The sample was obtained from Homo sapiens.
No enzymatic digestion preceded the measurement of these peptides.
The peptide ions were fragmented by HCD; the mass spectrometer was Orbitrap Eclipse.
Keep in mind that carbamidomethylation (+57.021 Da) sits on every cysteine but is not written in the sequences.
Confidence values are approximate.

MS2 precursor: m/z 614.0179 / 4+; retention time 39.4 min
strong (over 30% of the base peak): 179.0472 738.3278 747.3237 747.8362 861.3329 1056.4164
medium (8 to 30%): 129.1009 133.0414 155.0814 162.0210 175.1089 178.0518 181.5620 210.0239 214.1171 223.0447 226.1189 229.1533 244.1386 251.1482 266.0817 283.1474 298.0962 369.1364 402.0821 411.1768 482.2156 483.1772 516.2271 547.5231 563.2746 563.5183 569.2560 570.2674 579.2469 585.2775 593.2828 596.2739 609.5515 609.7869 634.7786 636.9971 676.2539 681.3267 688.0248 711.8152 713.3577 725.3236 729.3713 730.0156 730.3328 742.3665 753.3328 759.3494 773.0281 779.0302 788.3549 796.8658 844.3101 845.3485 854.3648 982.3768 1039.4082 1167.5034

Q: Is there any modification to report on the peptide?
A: Nope.

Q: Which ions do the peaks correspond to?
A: 179.0472 y1+; 266.0817 y2+; 516.2271 y4+; 676.2539 y5+; 861.3329 y7+; 244.1386 b2+; 593.2828 b4+; 982.3768 b7+; 1039.4082 b8+; 1167.5034 b9+; 634.7786 b10++; 711.8152 b12++; 747.3237 b13++; 796.8658 b14++; 844.3101 y7-NH3+; 483.1772 b7-NH3++; 738.3278 b13-H2O++; 788.3549 b14-NH3++; 155.0814 int. PG; 214.1171 int. VN; 226.1189 int. PGA; 251.1482 int. HL; 298.0962 int. CH; 369.1364 int. ACH; 482.2156 int. ACHL; 133.0414 imm. C(cam)

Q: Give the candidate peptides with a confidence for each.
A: SRYWCNDGKTPGAVNACHLSC (confidence 99%)

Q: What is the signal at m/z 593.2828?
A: The ion observed at m/z 593.2828 is b4+. It represents the first 4 residues (SRYW), charge 1+.

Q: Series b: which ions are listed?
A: b2, b4, b7, b8, b9, b10, b12, b13 and b14.